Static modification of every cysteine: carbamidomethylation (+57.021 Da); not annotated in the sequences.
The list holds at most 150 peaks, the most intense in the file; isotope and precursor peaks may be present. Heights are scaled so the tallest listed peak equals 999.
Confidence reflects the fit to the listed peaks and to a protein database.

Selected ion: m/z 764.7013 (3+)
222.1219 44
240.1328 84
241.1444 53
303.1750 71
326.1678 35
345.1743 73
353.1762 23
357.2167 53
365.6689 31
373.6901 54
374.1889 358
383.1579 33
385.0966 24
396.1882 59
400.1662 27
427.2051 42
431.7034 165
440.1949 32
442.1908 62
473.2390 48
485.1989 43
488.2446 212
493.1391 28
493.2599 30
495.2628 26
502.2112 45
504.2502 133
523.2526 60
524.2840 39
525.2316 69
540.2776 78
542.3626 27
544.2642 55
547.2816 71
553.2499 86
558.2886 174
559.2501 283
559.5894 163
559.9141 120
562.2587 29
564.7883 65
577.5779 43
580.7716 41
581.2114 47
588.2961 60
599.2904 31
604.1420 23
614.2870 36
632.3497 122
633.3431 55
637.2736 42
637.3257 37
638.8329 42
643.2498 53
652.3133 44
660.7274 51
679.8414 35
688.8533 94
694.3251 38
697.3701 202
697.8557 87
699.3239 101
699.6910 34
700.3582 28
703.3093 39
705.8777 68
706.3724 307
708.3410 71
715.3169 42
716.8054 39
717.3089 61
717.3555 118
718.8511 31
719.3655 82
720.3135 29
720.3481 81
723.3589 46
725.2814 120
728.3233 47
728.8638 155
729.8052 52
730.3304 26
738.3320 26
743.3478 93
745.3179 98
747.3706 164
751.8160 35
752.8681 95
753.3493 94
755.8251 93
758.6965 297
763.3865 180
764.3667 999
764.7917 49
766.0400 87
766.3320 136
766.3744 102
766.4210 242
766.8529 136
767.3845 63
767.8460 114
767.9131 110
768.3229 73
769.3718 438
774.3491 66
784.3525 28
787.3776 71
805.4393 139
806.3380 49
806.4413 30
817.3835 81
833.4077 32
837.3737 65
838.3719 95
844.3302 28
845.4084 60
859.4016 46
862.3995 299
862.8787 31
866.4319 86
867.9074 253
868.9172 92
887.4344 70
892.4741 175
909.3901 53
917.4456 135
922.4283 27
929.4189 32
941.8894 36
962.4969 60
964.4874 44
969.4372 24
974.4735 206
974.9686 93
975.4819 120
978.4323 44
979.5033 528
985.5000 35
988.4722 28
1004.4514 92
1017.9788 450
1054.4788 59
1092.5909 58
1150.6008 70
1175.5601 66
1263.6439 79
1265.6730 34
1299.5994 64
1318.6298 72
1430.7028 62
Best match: EKSNVTETDIAEIN[+0.9840]DKGGSGAR [99%]
Modified residues: deamidation on N14
Molecular formula: C92H154N28O40
Monoisotopic mass: 2291.0877 Da
Error: -2.5 ppm
Matched intensity: 28%
Precursor neutral mass: 2291.082 Da
Explained peaks: b2-H2O = 240.1328, y3 = 303.1750, b3 = 345.1743, y8++ = 374.1889, y9++ = 431.7034, b4-NH3 = 442.1908, y10++ = 488.2446, y6 = 504.2502, b5-H2O = 540.2776, b5 = 558.2886, y7 = 632.3497, y8 = 747.3706, y15++ = 752.8681, precursor-H2O+++ = 758.6965, y16++ = 817.3835, y17-NH3++ = 859.4016, y9 = 862.3995, y17++ = 867.9074, y18++ = 917.4456, y19++ = 974.4735, y19++ iso1 = 974.9686, b9 = 1004.4514, y20++ = 1017.9788, y12 = 1175.5601, b12-H2O = 1299.5994, b13 = 1430.7028

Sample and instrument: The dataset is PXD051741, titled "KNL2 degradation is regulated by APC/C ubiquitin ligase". In terms of species, the sample is from Arabidopsis thaliana. Conditions of this sample: extract: IgG bead affinity purification, in-gel tryptic digest. Peptides were produced with trypsin as the protease. Spectra from maXis.